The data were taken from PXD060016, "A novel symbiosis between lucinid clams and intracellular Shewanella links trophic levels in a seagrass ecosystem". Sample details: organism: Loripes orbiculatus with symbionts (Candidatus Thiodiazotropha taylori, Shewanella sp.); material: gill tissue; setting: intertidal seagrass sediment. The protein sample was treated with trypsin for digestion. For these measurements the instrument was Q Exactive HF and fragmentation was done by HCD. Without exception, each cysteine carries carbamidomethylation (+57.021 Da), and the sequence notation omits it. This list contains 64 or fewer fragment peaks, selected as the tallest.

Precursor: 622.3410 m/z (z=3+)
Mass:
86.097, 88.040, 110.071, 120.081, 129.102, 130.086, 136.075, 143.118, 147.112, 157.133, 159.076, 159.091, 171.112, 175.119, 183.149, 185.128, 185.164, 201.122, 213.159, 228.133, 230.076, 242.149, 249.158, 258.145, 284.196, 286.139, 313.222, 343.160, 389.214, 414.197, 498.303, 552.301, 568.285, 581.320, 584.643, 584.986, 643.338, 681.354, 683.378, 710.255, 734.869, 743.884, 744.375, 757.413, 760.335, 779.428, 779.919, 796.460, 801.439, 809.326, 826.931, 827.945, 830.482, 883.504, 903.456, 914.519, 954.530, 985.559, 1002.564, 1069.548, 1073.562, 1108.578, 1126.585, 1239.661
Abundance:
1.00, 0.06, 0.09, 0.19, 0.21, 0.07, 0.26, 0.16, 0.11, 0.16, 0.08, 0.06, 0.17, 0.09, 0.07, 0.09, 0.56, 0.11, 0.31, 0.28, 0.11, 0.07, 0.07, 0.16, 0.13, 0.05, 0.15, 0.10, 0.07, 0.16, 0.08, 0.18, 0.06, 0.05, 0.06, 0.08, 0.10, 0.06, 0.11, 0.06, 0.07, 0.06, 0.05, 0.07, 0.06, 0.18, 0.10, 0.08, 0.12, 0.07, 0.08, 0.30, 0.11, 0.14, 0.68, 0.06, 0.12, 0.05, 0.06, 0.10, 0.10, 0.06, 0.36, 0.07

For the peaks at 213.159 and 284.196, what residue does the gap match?
The gap is 71.037, which matches alanine (A), residue mass 71.037.

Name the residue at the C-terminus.
Lysine (K).

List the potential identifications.
IVAINDLGDASINAHLTK, probability 0.99

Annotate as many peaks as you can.
86.097,imm L/I
88.040,imm D
110.071,imm H
129.102,y1-H2O+
130.086,y1-NH3+
143.118,internal VA-CO
147.112,y1+
157.133,internal AI-CO
159.076,internal AS
171.112,internal VA
185.128,internal AI
185.164,a2+
201.122,internal SI
213.159,b2+
228.133,internal IN
230.076,internal ND
284.196,b3+
286.139,internal DLG
343.160,internal IND
414.197,internal AIND
498.303,y4+
584.643,y17+++
683.378,y6+
734.869,y14++
743.884,b15-H2O++
744.375,b15-NH3++
779.428,b8-NH3+
796.460,b8+
826.931,y16++
883.504,y8+
954.530,y9+
1069.548,b11+
1108.578,y11-H2O+
1126.585,y11+
1239.661,y12+